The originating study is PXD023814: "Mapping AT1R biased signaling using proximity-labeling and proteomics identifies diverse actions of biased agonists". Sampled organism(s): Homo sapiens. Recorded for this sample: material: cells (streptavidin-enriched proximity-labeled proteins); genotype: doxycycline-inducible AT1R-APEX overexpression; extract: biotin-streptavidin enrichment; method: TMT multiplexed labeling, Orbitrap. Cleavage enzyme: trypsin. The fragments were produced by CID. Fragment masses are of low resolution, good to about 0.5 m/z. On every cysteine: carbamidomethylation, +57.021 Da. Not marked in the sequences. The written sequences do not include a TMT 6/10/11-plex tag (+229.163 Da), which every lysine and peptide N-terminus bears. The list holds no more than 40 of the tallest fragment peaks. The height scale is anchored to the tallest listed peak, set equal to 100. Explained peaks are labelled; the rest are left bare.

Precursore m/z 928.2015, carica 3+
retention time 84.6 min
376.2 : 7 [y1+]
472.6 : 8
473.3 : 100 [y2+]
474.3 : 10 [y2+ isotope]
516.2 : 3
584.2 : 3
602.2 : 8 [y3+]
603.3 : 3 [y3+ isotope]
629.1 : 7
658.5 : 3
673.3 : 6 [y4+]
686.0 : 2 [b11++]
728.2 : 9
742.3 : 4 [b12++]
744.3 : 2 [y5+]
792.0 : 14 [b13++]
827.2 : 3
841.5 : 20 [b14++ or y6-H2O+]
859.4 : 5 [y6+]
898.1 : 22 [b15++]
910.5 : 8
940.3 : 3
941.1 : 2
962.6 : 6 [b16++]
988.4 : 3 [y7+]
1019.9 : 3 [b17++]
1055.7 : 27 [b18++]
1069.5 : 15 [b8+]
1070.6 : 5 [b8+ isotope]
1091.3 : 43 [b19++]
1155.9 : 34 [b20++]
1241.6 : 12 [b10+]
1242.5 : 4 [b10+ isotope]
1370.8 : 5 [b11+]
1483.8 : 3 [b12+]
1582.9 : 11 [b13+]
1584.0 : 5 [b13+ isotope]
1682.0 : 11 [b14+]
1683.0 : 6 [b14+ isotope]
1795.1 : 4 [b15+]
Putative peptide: VLGLQDTITAELVVIEDAAEPK - confident
Modifications: only the fixed ones
Chemical formula: C119[13C]8H214N26[15N]2O40
Calculated monoisotopic mass: 2781.5781 Da
Backbone bonds with an ion: 13 of 21
Observed mass: 2781.583 Da
Stretches of unproven order: V1-I8, T9-A10